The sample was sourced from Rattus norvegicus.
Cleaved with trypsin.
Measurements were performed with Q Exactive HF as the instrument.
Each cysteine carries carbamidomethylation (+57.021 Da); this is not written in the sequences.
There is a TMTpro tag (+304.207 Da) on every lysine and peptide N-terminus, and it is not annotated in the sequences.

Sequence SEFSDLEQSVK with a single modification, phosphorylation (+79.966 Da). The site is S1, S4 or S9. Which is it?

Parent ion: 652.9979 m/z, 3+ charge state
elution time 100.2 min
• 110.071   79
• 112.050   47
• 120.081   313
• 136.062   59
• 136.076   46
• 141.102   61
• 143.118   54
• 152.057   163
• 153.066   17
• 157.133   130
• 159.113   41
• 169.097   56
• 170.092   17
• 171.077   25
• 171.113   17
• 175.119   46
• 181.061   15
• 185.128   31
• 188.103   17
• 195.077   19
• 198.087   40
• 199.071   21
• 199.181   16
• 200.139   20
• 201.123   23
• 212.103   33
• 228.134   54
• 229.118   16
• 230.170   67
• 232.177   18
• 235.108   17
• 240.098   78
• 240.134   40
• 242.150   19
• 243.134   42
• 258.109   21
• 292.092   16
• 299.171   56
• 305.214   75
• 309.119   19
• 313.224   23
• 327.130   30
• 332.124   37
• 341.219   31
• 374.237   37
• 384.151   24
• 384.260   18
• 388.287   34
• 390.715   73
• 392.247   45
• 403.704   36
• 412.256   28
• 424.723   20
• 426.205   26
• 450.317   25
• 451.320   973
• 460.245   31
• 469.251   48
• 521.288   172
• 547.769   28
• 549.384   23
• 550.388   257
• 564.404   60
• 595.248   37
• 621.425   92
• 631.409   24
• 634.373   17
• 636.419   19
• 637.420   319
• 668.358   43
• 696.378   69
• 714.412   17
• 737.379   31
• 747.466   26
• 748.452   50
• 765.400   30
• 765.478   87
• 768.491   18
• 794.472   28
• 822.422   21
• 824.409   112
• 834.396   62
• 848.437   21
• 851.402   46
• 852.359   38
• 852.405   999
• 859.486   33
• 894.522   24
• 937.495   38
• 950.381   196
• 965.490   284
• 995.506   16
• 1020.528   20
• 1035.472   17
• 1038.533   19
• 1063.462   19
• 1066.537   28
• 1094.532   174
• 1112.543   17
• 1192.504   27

Modification at S4 explains b1 at 392.247, b2 at 521.288 and b3 at 668.358; modification at S1 does not. Putting the modification on S4 matches y3 at 637.420, y4 at 765.478 and b5 at 950.381; putting it on S9 does not. Position of the modification: S4. Written out: SEFS[Phospho]DLEQSVK.

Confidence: 99%
Assignments: 120.081 (imm(F)), 201.123 (int(DL-CO)), 229.118 (int(DL)), 240.098 (int(EQ-H2O)), 243.134 (int(LE)), 258.109 (int(EQ)), 305.214 (cleaved tag), 374.237 (y4-H2O 2+), 392.247 (b1), 451.320 (y1), 521.288 (b2), 550.388 (y2), 637.420 (y3), 668.358 (b3), 737.379 (b4-H3PO4), 747.466 (y4-H2O), 748.452 (y4-NH3), 765.478 (y4), 852.405 (b5-H3PO4), 894.522 (y5), 950.381 (b5), 965.490 (b6-H3PO4), 1035.472 (a6), 1063.462 (b6), 1094.532 (b7-H3PO4), 1192.504 (b7)